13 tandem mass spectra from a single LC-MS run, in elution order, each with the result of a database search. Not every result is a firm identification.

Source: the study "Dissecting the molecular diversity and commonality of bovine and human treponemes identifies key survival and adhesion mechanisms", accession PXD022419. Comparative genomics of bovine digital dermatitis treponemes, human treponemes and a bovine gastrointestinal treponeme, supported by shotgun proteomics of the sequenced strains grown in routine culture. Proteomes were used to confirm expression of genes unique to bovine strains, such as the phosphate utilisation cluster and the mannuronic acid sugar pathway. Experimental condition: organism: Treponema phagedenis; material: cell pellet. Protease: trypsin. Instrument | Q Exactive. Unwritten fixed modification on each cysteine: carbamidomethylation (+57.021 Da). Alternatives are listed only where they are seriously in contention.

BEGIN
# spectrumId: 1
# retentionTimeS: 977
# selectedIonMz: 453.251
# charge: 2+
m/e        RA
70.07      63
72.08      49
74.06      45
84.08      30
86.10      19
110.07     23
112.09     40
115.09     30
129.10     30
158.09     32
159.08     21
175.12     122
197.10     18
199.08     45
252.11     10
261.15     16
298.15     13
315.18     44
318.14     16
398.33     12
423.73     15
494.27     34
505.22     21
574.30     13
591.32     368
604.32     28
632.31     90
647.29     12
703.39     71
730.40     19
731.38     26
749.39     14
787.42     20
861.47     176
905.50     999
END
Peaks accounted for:
905.50 → precursor
591.32 → y5
175.12 → y1
632.31 → b6
703.39 → a7
70.07 → immonium P
72.08 → immonium V
74.06 → a1
315.18 → b3
112.09 → immonium R-NH3
494.27 → y4
158.09 → y1-NH3
604.32 → a6
731.38 → b7
159.08 → b2
787.42 → y7-NH3
730.40 → y6-NH3
318.14 → PGY internal
298.15 → b3-NH3
574.30 → y5-NH3
Sequence: TGRPGYVR
Certainty: 99%
Next best: none found
Neutral mass: 904.487 Da

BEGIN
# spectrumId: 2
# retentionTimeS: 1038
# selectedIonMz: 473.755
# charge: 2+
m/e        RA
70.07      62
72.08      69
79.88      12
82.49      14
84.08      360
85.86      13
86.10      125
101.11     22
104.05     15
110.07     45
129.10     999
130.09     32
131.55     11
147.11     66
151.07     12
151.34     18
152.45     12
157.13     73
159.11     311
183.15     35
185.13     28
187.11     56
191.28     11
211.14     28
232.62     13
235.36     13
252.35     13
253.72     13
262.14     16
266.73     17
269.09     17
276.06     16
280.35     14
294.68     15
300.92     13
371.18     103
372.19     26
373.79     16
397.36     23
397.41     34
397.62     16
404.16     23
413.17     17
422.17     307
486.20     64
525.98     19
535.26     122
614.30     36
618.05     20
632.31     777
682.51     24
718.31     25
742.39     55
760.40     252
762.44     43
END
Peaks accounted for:
129.10 → y1-H2O
632.31 → y5
84.08 → immonium K-NH3
159.11 → a2
422.17 → y3
760.40 → y6
86.10 → immonium L/I
535.26 → y4
371.18 → PIC internal
72.08 → immonium V
147.11 → y1
486.20 → PICD internal
70.07 → immonium P
187.11 → b2
742.39 → y6-H2O
614.30 → y5-H2O
183.15 → PI-CO internal
130.09 → y1-NH3
211.14 → PI internal
372.19 → y6-NH3(2+)
404.16 → y3-H2O
101.11 → immonium K
262.14 → y2
276.06 → CD internal
Sequence: SVKPICDK
Certainty: 99%
Next best: none found
Neutral mass: 945.495 Da

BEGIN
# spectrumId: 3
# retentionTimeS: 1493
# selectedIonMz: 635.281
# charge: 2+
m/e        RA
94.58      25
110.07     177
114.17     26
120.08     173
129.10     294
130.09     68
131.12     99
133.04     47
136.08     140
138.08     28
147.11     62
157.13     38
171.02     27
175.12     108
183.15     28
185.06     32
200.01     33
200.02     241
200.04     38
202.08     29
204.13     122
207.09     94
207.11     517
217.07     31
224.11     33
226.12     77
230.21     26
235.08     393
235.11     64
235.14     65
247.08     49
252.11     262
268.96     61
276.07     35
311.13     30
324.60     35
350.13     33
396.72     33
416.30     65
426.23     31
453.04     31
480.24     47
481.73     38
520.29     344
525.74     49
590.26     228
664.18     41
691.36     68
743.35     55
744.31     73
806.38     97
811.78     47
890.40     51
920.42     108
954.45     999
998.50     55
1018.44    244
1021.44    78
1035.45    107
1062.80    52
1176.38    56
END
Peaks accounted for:
207.11 → a2
120.08 → immonium F
175.12 → y1
920.42 → y7
1035.45 → y8
806.38 → y6
691.36 → y5
416.30 → y3
235.11 → b2
133.04 → immonium C(cam)
350.13 → b3
Sequence: SFDNN[+0.9840]CDLKR
Certainty: 85%
Next best: none found
Neutral mass: 1268.547 Da

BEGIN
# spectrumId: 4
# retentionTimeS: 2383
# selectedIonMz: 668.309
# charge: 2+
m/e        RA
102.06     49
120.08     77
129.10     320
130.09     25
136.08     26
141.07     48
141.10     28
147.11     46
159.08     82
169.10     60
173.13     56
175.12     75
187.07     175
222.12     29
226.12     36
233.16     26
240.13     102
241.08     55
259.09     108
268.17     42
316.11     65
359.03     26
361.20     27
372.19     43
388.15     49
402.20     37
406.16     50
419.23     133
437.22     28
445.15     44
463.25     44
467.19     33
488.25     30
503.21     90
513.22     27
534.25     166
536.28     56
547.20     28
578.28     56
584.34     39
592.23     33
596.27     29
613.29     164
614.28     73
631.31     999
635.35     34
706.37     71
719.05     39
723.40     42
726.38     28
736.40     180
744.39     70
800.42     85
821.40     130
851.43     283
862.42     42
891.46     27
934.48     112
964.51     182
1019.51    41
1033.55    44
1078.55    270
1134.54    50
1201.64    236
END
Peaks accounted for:
631.31 → y6
129.10 → y1-H2O
187.07 → b2
534.25 → y5
613.29 → y6-H2O
419.23 → y4
159.08 → a2
120.08 → immonium F
614.28 → y6-NH3
744.39 → y7
316.11 → b3
406.16 → EEF internal
388.15 → EEF-H2O internal
102.06 → immonium E
147.11 → y1
445.15 → b4
402.20 → y4-NH3
592.23 → b5
726.38 → y7-H2O
891.46 → y8
130.09 → y1-NH3
Sequence: GEEEFIPN[+0.9840]GNTK
Certainty: 99%
Next best: none found
Neutral mass: 1334.603 Da

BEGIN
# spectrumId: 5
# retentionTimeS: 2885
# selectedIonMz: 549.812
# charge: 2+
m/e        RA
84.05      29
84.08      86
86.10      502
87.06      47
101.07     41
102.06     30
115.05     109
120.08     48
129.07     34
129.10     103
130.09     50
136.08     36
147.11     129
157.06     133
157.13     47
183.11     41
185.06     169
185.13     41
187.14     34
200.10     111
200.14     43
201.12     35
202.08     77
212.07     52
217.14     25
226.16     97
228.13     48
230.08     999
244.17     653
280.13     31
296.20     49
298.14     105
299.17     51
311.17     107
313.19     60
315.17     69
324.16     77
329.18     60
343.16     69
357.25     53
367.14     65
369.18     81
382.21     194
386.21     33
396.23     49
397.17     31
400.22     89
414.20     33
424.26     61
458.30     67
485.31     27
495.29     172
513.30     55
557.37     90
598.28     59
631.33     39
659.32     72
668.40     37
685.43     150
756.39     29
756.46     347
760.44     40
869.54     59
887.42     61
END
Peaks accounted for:
230.08 → b2
244.17 → y2
86.10 → immonium L/I
756.46 → y7
685.43 → y6
147.11 → y1
200.10 → AQ internal
311.17 → QVT-H2O internal
129.10 → y1-H2O
226.16 → y2-H2O
557.37 → y5
400.22 → AQVT internal
84.08 → immonium K-NH3
202.08 → a2
343.16 → b3
315.17 → a3
458.30 → y4
313.19 → IAQ internal
329.18 → QVT internal
869.54 → y8
357.25 → y3
212.07 → b2-H2O
299.17 → AQV internal
130.09 → y1-NH3
228.13 → QV internal
157.13 → IA-CO internal
87.06 → a1
200.14 → QV-CO internal
183.11 → VT-H2O internal
185.13 → IA internal
101.07 → immonium Q
668.40 → y6-NH3
201.12 → VT internal
414.20 → b4
386.21 → a4
397.17 → b4-NH3
84.05 → immonium Q-NH3
Sequence: NN[+0.9840]IAQVTIPK
Certainty: 80%
Next best: N[+0.9840]NIAQVTIPK (prob. 15%)
Neutral mass: 1097.609 Da

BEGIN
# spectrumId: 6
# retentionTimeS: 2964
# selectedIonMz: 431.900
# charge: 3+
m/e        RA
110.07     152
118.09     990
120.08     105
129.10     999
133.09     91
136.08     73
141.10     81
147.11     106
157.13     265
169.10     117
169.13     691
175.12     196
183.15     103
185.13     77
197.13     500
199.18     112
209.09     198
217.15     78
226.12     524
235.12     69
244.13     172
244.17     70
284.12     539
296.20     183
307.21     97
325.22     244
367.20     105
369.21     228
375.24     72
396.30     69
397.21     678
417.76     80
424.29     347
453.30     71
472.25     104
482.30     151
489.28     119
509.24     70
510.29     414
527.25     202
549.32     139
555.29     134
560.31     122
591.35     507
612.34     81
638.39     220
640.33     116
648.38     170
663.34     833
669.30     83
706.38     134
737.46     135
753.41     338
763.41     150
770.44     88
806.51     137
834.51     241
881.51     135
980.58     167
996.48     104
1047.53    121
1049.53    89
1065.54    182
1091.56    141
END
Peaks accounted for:
663.34 → b6
157.13 → a2
175.12 → y1
1091.56 → y10-H2O
555.29 → y10(2+)
560.31 → y5
489.28 → y4
472.25 → y4-NH3
996.48 → y9
185.13 → b2
375.24 → y3
Sequence: AIIIVDAANTVR + a calcium ion in place of two protons (+37.947 Da) (site open)
Certainty: 90%
Next best: none found
Neutral mass: 1292.678 Da

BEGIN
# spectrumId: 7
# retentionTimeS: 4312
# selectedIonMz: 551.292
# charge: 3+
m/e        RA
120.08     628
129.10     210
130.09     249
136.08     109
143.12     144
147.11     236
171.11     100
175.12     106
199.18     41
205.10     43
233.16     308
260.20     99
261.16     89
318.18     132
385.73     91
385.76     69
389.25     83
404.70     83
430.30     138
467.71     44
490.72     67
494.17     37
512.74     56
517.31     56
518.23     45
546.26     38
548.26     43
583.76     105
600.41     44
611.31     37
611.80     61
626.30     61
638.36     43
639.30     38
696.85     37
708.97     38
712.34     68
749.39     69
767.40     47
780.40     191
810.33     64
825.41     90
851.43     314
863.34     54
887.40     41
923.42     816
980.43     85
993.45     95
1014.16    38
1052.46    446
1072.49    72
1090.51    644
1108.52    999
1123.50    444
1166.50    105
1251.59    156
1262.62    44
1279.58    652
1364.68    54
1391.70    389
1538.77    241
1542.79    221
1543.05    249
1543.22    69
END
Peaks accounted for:
1108.52 → y10
923.42 → b8
1279.58 → b12
1090.51 → y10-H2O
120.08 → immonium F
1052.46 → b9
1123.50 → b10
1391.70 → y13
233.16 → a2
130.09 → y1-NH3
1538.77 → y14
147.11 → y1
129.10 → y1-H2O
1251.59 → a12
143.12 → GI-CO internal
430.30 → y4
318.18 → b3
171.11 → GI internal
260.20 → y2
993.45 → y9-H2O
261.16 → b2
600.41 → y6
205.10 → FG internal
Sequence: IFGILPEDEAVGLIK plus a calcium ion in place of two protons (+37.947 Da), site not determined
Certainty: 90%
Next best: none found
Neutral mass: 1650.854 Da

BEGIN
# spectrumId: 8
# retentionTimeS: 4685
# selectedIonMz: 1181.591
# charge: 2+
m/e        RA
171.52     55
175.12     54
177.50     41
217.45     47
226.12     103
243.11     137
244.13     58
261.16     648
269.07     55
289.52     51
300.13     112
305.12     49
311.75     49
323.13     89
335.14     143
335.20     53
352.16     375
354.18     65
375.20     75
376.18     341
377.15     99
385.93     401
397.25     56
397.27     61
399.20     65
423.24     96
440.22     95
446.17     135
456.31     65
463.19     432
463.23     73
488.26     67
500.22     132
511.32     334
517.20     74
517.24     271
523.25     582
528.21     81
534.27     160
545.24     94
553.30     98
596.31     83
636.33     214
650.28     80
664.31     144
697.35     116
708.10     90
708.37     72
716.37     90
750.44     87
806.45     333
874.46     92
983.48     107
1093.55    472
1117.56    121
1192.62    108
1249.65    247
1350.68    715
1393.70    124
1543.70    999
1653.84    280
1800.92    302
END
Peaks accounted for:
1350.68 → y13
261.16 → y2
523.25 → y4
1093.55 → y10
463.19 → b4
352.16 → FGF internal
376.18 → y3
806.45 → y7
1800.92 → y17
1653.84 → y16
1249.65 → y12
636.33 → y5
335.14 → b3
243.11 → NQ internal
446.17 → b4-NH3
300.13 → GNQ internal
1192.62 → y11
377.15 → FN[+0.9840]N internal
545.24 → b5-NH3
375.20 → QVF internal
399.20 → GNQV internal
244.13 → y2-NH3
Sequence: YGNQVFGFVTGVGTEGLIFN[+0.9840]NK
Certainty: 95%
Next best: none found
Neutral mass: 2361.167 Da

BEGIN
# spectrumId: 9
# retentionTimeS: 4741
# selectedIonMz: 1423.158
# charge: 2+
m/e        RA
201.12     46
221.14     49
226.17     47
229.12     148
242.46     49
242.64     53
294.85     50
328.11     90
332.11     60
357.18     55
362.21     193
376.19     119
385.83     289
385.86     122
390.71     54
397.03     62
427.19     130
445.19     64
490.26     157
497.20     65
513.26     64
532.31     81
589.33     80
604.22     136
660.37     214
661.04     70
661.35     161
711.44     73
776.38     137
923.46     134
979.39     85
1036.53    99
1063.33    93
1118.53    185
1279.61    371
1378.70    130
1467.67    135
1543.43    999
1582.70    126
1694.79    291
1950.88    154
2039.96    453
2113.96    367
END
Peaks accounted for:
2039.96 → y18
1279.61 → y11
1694.79 → y15
362.21 → y3
661.35 → y6
229.12 → b2
776.38 → y7
923.46 → y8
427.19 → b4-H2O
1378.70 → y12
376.19 → LFD internal
1036.53 → y9
532.31 → y5
445.19 → b4
332.11 → DES internal
357.18 → NEL internal
201.12 → a2
Sequence: LDESLCSPFTGMQVNELFDEGLSQK via the M+1 peak
Certainty: 99%
Next best: none found
Neutral mass: 2844.301 Da (M+1 peak)

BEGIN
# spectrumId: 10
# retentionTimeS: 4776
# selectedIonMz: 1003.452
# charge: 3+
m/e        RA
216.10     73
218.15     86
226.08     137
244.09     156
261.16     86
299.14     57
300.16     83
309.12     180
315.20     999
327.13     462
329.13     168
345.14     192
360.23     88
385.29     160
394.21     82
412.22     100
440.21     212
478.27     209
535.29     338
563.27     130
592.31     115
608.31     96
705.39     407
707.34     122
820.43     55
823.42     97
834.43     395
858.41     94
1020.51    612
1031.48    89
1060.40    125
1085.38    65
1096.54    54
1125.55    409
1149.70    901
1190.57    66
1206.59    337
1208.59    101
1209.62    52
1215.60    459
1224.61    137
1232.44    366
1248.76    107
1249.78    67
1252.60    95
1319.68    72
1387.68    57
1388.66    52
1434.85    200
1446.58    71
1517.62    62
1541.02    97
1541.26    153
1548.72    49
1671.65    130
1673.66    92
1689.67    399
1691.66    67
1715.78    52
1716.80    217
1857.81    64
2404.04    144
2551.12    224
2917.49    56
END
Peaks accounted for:
315.20 → y3
1020.51 → y9
327.13 → b3-H2O
705.39 → y7
1689.67 → b15
834.43 → y8
535.29 → y5
1206.59 → y10
2551.12 → y22
440.21 → b4-H2O
478.27 → y4
345.14 → b3
244.09 → b2
2404.04 → y21
226.08 → b2-H2O
1671.65 → b15-H2O
218.15 → y2
300.16 → EGI internal
216.10 → a2
1319.68 → y11
1517.62 → b13
Sequence: ENTIFTNCGLTEDGDIWWEGIGYPAK with a sodium ion in place of a proton (+21.982 Da) (unlocalised)
Certainty: 90%
Next best: none found
Neutral mass: 3007.334 Da

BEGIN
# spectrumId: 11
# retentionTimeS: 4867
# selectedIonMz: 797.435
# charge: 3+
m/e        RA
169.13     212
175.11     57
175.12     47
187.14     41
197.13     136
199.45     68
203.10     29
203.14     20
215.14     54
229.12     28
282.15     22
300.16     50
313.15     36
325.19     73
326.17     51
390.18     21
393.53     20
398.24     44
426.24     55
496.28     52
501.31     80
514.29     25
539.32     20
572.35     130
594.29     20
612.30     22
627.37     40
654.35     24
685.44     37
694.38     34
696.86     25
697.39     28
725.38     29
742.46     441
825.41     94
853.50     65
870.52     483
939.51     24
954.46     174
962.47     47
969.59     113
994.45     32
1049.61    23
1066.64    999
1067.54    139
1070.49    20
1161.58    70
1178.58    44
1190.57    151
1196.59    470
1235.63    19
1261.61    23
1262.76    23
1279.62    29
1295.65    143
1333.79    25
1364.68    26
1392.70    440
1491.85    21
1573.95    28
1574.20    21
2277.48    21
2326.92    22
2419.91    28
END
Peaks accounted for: none
Sequence: not identified
Neutral mass: 2389.283 Da

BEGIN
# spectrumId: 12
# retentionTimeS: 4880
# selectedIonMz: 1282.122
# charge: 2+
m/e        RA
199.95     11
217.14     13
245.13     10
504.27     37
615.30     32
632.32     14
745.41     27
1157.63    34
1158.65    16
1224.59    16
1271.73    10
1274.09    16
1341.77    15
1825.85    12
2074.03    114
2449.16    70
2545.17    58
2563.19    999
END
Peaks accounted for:
504.27 → y4
1157.63 → y10
615.30 → y5-NH3
745.41 → y6
1341.77 → y12
632.32 → y5
217.14 → a2
245.13 → b2
Sequence: IMAADSNDSTTDAILADIIQN[+0.9840]LEK
Certainty: 85%
Next best: none found
Neutral mass: 2562.229 Da

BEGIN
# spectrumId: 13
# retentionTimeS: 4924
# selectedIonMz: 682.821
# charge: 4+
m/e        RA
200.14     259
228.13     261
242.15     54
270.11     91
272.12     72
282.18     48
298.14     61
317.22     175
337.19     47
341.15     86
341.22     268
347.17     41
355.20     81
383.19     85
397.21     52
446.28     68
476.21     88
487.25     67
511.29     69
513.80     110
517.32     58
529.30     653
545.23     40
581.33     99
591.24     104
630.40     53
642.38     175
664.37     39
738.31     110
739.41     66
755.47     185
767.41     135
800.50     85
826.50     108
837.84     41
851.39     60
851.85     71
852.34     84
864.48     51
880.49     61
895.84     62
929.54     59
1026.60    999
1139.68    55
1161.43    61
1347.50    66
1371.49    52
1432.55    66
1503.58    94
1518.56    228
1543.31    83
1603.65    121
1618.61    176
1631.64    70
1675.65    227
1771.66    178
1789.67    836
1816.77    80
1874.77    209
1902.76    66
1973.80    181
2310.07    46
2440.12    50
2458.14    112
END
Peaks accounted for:
1789.67 → b16
529.30 → y5
1874.77 → a17
755.47 → y7
1973.80 → b18
1771.66 → b16-H2O
1618.61 → b14
317.22 → y3
642.38 → y6
826.50 → y8
1503.58 → b13
270.11 → PDG internal
383.19 → IPDG internal
272.12 → b3
511.29 → y5-H2O
1432.55 → b12
1902.76 → b17
2440.12 → y22-NH3
2310.07 → y21
Sequence: DGVFSEFFHVNDADGNLALIPDGIK with a calcium ion in place of two protons (+37.947 Da) (unlocalised)
Certainty: 90%
Next best: none found
Neutral mass: 2727.255 Da